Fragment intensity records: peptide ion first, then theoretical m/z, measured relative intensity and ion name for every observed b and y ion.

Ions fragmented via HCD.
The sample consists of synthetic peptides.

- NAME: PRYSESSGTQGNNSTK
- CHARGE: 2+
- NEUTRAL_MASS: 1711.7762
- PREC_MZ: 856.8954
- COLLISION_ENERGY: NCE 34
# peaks
147.113 [71] y1
248.160 [100] y2
254.161 [56] b2
335.193 [69] y3
449.235 [49] y4
620.300 [42] y6
633.299 [56] b5
807.363 [40] b7
864.385 [44] b8
965.432 [41] b9
1093.491 [78] b10
1150.512 [51] b11
1264.555 [78] b12

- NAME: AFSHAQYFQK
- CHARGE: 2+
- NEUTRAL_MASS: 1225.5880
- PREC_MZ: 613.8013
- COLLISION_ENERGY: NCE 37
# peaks
147.113 [83] y1
219.113 [58] b2
275.171 [42] y2
306.145 [9] b3
422.240 [53] y3
443.204 [59] b4
461.233 [51] y7^2+
514.241 [82] b5
585.303 [38] y4
642.299 [100] b6
713.362 [18] y5
784.399 [67] y6
805.363 [82] b7
952.431 [10] b8
1008.490 [25] y8

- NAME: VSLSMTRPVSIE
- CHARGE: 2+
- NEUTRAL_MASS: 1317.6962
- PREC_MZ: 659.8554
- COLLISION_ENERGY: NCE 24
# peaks
148.060 [40] y1
187.108 [42] b2
261.145 [35] y2
300.192 [10] b3
348.177 [18] y3
387.224 [19] b4
436.737 [5] b8^2+
447.245 [1] y4
466.747 [2] y8^2+
486.271 [5] b9^2+
510.263 [4] y9^2+
518.264 [7] b5
529.787 [23] b10^2+
544.298 [47] y5
566.805 [32] y10^2+
586.329 [11] b11^2+
610.321 [6] y11^2+
619.312 [2] b6
700.399 [25] y6
775.413 [49] b7
801.446 [69] y7
872.466 [10] b8
932.487 [47] y8
971.534 [33] b9
1019.519 [100] y9
1058.566 [40] b10
1132.603 [32] y10
1171.650 [18] b11
1219.635 [20] y11

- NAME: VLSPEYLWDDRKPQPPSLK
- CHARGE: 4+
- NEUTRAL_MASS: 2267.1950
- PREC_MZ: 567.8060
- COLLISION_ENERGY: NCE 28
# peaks
147.113 [3] y1
213.160 [24] b2
260.197 [1] y2
300.192 [6] b3
350.885 [1] y9^3+
383.727 [2] y7^2+
389.228 [3] y10^3+
444.282 [1] y4
489.597 [1] y12^3+
525.825 [5] y9^2+
527.291 [1] y13^3+
541.334 [5] y5
581.646 [3] y14^3+
583.338 [9] y10^2+
608.981 [1] b15^3+
624.660 [6] y15^3+
640.852 [5] y11^2+
657.011 [60] y16^3+
670.342 [1] b17^3+
686.021 [100] y17^3+
689.350 [4] b6
723.716 [6] y18^3+
733.891 [16] y12^2+
766.446 [2] y7
790.433 [12] y13^2+
802.435 [1] b7
864.441 [1] b14^2+
871.965 [14] y14^2+
936.486 [10] y15^2+
985.013 [6] y16^2+
1028.529 [1] y17^2+

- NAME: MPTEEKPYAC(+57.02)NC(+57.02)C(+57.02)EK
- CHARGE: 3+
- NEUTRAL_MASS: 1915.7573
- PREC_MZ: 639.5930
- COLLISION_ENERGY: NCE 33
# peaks
147.113 [9] y1
229.101 [7] b2
276.155 [5] y2
330.148 [6] b3
435.649 [4] y6^2+
436.186 [9] y3
459.191 [2] b4
588.233 [3] b5
601.225 [20] y9^2+
604.260 [2] b10^2+
661.281 [1] b11^2+
665.273 [20] y10^2+
710.260 [17] y5
716.328 [2] b6
729.794 [11] y11^2+
794.315 [21] y12^2+
821.312 [1] b13^2+
844.839 [63] y13^2+
870.290 [30] y6
885.833 [1] b14^2+
893.366 [41] y14^2+
941.327 [29] y7
1047.482 [1] b9
1104.391 [12] y8
1201.443 [100] y9
1329.538 [6] y10
1458.581 [3] y11

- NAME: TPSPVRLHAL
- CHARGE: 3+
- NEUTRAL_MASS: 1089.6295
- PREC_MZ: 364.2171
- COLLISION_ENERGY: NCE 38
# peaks
132.102 [96] y1
199.108 [18] b2
203.139 [46] y2
286.140 [2] b3
340.198 [45] y3
403.256 [32] y7^2+
446.772 [15] y8^2+
453.282 [12] y4
609.383 [30] y5
638.362 [4] b6
708.452 [42] y6
805.504 [100] y7
892.536 [56] y8

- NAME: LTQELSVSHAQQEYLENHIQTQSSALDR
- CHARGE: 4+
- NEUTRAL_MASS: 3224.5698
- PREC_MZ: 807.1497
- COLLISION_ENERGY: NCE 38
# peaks
175.119 [68] y1
215.139 [37] b2
290.146 [6] y2
343.198 [9] b3
403.230 [7] y3
472.240 [11] b4
474.267 [7] y4
561.299 [17] y5
628.323 [13] y11^2+
635.310 [5] y16^3+
648.331 [23] y6
685.345 [11] y12^2+
776.390 [22] y7
806.408 [7] y14^2+
877.437 [49] y8
881.092 [6] y23^3+
952.461 [8] y16^2+
1005.496 [100] y9
1016.490 [8] y17^2+
1116.038 [12] y19^2+
1118.580 [53] y10
1255.639 [19] y11
1369.682 [17] y12
1498.724 [9] y13
1611.808 [8] y14

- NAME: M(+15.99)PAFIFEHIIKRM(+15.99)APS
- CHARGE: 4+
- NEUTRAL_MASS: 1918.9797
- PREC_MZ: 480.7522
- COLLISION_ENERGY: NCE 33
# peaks
106.050 [36] y1
203.103 [100] y2
245.095 [29] b2
274.140 [4] y3
316.133 [16] b3
356.871 [25] y9^3+
409.731 [13] y7^2+
448.908 [35] y11^3+
466.273 [42] y8^2+
486.603 [14] y12^3+
534.803 [75] y9^2+
535.625 [7] y13^3+
559.304 [8] y14^3+
576.285 [12] b5
577.276 [16] y5
591.655 [28] y15^3+
599.324 [48] y10^2+
672.858 [100] y11^2+
705.371 [24] y6
729.400 [49] y12^2+
802.935 [26] y13^2+
818.455 [29] y7
838.453 [26] y14^2+
931.539 [16] y8

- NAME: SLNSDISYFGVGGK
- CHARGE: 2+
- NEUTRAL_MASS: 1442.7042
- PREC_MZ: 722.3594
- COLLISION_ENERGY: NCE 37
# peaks
147.113 [16] y1
201.123 [59] b2
204.134 [19] y2
261.156 [100] y3
315.166 [12] b3
360.224 [30] y4
364.192 [2] y7^2+
402.198 [6] b4
417.246 [83] y5
517.225 [9] b5
564.314 [64] y6
727.377 [33] y7
814.409 [65] y8
927.493 [20] y9
1042.520 [12] y10
1129.552 [11] y11
1243.595 [9] y12

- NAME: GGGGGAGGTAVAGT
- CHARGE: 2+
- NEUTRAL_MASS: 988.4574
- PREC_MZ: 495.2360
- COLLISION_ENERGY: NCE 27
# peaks
115.050 [14] b2
120.066 [97] y1
172.072 [24] b3
177.087 [100] y2
229.093 [35] b4
248.124 [24] y3
286.115 [36] b5
347.193 [9] y4
357.152 [58] b6
414.173 [10] b7
418.230 [6] y5
471.195 [4] b8
519.277 [3] y6
572.242 [5] b9
633.320 [4] y8
643.279 [31] b10
742.348 [45] b11
813.385 [27] b12
870.406 [11] b13

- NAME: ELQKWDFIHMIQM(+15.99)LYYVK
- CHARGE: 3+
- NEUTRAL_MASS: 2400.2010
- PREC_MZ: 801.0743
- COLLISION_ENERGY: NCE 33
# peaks
147.113 [85] y1
243.134 [24] b2
246.181 [70] y2
343.200 [3] y5^2+
371.193 [26] b3
409.245 [61] y3
572.308 [38] y4
599.306 [75] b9^2+
664.826 [20] b10^2+
671.338 [56] y10^2+
685.392 [25] y5
721.368 [13] b11^2+
727.880 [4] y11^2+
785.398 [42] b12^2+
800.394 [24] b6
801.415 [100] y12^2+
832.427 [18] y6
858.915 [72] b13^2+
858.928 [72] y13^2+
915.458 [33] b14^2+
947.462 [22] b7
951.968 [41] y14^2+
960.486 [50] y7
996.989 [18] b15^2+
1016.015 [25] y15^2+
1060.546 [47] b8
1073.570 [55] y8
1080.044 [12] y16^2+
1197.605 [4] b9
1204.610 [43] y9
1341.669 [24] y10

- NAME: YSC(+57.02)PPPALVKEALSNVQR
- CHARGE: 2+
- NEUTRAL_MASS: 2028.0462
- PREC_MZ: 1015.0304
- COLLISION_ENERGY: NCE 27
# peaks
175.119 [3] y1
303.178 [1] y2
411.133 [4] b3
508.186 [3] b4
603.321 [3] y5
605.239 [2] b5
712.915 [5] y13^2+
716.405 [2] y6
761.441 [12] y14^2+
773.329 [2] b7
787.442 [5] y7
809.967 [100] y15^2+
886.413 [3] b8
889.983 [19] y16^2+
916.485 [5] y8
933.499 [3] y17^2+
985.481 [3] b9
1044.580 [8] y9
1143.648 [8] y10
1242.619 [2] b11
1256.732 [5] y11
1313.656 [1] b12
1327.769 [2] y12
1424.822 [6] y13
1521.875 [15] y14
1618.927 [8] y15